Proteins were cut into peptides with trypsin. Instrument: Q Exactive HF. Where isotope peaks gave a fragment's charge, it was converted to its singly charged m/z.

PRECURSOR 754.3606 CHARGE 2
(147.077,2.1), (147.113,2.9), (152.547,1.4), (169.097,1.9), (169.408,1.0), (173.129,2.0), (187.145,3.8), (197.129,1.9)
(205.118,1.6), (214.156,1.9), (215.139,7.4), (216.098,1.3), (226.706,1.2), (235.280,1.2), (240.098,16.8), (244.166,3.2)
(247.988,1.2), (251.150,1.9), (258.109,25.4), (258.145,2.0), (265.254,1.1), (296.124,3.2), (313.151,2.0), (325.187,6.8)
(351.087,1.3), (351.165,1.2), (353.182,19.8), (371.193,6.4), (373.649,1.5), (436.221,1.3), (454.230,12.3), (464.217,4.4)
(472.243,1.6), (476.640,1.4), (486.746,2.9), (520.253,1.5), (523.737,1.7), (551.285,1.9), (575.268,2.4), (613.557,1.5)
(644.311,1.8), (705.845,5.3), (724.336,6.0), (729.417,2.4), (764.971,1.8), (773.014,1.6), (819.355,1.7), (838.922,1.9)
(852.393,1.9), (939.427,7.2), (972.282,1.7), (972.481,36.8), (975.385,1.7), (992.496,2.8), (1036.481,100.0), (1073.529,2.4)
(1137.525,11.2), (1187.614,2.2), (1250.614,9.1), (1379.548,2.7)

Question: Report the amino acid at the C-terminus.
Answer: Lysine (K).

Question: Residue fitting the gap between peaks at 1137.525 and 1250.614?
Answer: They sit 113.089 apart, and that matches leucine or isoleucine (L/I) (residue mass 113.084).

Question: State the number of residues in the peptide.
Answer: Residues: 13.

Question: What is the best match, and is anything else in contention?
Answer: EQLTPSQLM(+15.99)GMEK
Certainty: secure
Other contenders: none found

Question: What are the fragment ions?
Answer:
- 147.113: y1
- 464.217: y4
- 724.336: y6
- 852.393: y7
- 939.427: y8
- 1036.481: y9
- 1137.525: y10
- 1250.614: y11
- 258.109: b2
- 371.193: b3
- 472.243: b4
- 258.145: y2-18
- 972.481: y9-64
- 1073.529: y10-64
- 240.098: b2-18
- 353.182: b3-18
- 454.230: b4-18
- 551.285: b5-18
- 187.145: internal-LT-28
- 197.129: internal-LT-18
- 215.139: internal-LT
- 216.098: internal-SQ
- 313.151: internal-PSQ

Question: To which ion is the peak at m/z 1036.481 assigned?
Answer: The ion y9 gives the peak at m/z 1036.481; it corresponds to the last 9 residues (PSQLMGMEK), charge 1+.